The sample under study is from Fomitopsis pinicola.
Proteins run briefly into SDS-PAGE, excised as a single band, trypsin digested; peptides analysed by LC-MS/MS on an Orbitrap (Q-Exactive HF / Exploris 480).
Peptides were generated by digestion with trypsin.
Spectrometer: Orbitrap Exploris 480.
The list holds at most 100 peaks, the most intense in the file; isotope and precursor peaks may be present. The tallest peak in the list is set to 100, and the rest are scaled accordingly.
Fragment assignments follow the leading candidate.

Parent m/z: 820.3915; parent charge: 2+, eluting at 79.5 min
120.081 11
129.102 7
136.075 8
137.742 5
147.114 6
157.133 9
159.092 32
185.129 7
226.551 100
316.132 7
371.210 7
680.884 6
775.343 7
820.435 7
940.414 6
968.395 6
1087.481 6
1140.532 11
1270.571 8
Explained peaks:
147.114: y1
940.414: y7
1140.532: y9
185.129: b2
371.210: b3
129.102: y1-H2O
157.133: a2
136.075: imm. Y
159.092: imm. W
Top hit: ALWESLNNYSWEK (very likely, 90%)
PTMs: none
Precursor error: +0.4 ppm
Intensity explained: 36%
Backbone bonds with an ion: 5 of 12
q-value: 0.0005
Protein: VID27 cytoplasmic protein (FOMPIDRAFT_1028616, S8FRB9)
Position in protein: 319-331
Measured neutral mass: 1638.768 Da
Order not fixed by the main ion series: A1-L2, S5-L6, N7-E12